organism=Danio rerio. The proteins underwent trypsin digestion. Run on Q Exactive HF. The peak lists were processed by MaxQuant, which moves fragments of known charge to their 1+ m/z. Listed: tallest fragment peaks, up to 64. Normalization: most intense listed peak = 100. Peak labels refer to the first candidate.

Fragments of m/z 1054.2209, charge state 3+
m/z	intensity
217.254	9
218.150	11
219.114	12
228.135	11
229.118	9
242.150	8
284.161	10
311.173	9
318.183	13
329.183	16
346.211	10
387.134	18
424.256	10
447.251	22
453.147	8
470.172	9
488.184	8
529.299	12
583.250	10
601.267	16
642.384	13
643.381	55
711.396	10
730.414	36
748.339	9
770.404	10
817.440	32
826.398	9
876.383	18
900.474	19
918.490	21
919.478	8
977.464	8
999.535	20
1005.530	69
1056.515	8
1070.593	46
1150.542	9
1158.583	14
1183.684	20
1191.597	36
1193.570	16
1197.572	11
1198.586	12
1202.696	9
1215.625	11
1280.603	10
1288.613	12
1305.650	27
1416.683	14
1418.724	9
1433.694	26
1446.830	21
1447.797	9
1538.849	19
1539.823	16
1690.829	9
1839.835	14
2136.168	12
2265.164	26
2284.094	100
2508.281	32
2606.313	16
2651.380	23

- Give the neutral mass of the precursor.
  First m/z − 1.00728, then × 3: 3159.641 Da.

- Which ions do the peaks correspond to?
  y2 218.150 | y3 346.211 | y4 447.251 | y6 643.381 | y7 730.414 | y8 817.440 | y9 918.490 | y10 1005.530 | y11 1191.597 | y12 1305.650 | y13 1433.694 | y16 1690.829 | b5 529.299 | b6 642.384 | b9 900.474 | b10 999.535 | b11 1070.593 | b12 1183.684 | y3-NH3 329.183 | y12-NH3 1288.613 | y13-NH3 1416.683 | b3-H2O 284.161 | b7-H2O 711.396 | internal LN 228.135 | internal IQ 242.150

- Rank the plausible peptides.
  LSTLNISGNVAISSLGSIQNWSTSSPVTQAK
Match confidence: confident, 99%

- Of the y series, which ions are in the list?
  y2, y3, y4, y6, y7, y8, y9, y10, y11, y12, y13 and y16.

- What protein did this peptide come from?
  Si:dkey-151j17.4 (lgals4, A0A0R4II06), residues 1265 to 1295.

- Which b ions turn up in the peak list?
  b5, b6, b9, b10, b11 and b12.

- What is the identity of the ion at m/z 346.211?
  m/z 346.211: y3, the last 3 residues (QAK), charge 1+.